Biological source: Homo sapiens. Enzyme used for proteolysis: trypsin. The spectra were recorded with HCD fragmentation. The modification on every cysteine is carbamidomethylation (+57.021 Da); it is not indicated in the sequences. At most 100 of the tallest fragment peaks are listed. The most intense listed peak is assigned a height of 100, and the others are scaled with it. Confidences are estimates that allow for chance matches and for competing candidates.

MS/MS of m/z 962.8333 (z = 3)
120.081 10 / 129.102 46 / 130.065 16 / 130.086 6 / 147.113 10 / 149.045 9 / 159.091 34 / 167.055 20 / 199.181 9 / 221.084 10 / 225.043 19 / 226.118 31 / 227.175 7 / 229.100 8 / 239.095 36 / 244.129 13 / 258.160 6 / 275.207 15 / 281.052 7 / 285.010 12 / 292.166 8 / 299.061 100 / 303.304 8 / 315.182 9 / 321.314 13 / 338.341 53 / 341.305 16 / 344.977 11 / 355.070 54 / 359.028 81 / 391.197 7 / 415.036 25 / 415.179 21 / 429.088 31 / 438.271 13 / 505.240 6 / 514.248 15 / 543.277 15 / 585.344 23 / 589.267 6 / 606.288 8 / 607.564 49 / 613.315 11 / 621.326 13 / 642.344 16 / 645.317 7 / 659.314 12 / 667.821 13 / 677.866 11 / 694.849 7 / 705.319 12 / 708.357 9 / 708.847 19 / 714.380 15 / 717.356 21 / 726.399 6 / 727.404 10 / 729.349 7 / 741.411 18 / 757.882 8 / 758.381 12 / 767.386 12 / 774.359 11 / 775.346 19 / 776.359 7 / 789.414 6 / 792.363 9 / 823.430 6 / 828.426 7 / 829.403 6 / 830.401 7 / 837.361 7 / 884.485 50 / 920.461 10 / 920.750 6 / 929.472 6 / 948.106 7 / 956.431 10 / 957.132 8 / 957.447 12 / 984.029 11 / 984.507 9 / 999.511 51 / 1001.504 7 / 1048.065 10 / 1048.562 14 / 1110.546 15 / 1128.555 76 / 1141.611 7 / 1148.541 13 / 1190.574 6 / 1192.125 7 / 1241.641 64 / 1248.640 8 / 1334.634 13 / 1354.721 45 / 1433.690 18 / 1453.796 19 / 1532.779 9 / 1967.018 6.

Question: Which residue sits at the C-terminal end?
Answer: Lysine (K).

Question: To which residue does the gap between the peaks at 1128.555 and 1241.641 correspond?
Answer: It works out to 113.086, which fits leucine or isoleucine (L/I) (residue mass 113.084).

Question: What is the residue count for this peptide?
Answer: Its length is 24 residues.

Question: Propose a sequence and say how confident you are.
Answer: GSVFNTWKPMWVVLLEDGIEFYKK
Probability correct: 99%

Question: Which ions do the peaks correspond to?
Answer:
1128.555,y_9
1241.641,y_10
999.511,y_8
884.485,y_7
129.102,y_1-H2O
1354.721,y_11
159.091,W immonium
226.118,b_3-H2O
585.344,y_4
415.179,int(PMW)
717.356,b_12++
1453.796,y_12
775.346,b_7-NH3
708.847,b_12-NH3++
1433.690,b_12
714.380,y_5
275.207,y_2
1110.546,y_9-H2O
514.248,int(PMWV)
543.277,int(WKPM)
1048.562,y_17++ 13C
438.271,y_3
667.821,b_11++
621.326,y_10++
244.129,b_3
1334.634,b_11
758.381,b_13-NH3++
659.314,b_11-NH3++
774.359,b_7-H2O
677.866,y_11++
613.315,int(PMWVV)
984.029,y_16++
120.081,F immonium
147.113,y_1
727.404,y_12++
920.461,b_8
1048.065,y_17++
315.182,int(WK)
708.357,b_12-H2O++
199.181,int(LL-CO)
792.363,b_7
1532.779,b_13
292.166,int(YK)
1248.640,y_20++
229.100,int(PM)
757.882,b_13-H2O++
606.288,b_6
227.175,int(LL)
391.197,b_4
130.086,y_1-NH3
505.240,b_5
726.399,int(PMWVVL)
1967.018,y_16
823.430,b_14++
589.267,b_6-NH3

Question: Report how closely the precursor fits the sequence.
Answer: The computed m/z is 962.8348; the error is therefore -1.6 ppm.